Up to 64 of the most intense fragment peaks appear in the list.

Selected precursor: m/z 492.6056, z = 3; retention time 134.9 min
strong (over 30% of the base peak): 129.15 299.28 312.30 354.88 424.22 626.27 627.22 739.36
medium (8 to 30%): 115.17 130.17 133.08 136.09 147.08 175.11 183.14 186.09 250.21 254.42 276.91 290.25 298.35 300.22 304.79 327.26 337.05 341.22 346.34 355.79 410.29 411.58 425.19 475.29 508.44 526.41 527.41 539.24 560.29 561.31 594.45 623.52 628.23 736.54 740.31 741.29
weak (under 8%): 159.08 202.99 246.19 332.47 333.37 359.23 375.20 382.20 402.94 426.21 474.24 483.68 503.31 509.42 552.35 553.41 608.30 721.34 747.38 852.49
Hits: no confident match
Neutral mass: 1474.795 Da

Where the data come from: This one is from Homo sapiens. The proteins had been digested by trypsin. Instrument and fragmentation method: Orbitrap Fusion, HCD. Low-resolution MS/MS; allow 0.5 m/z on fragment masses.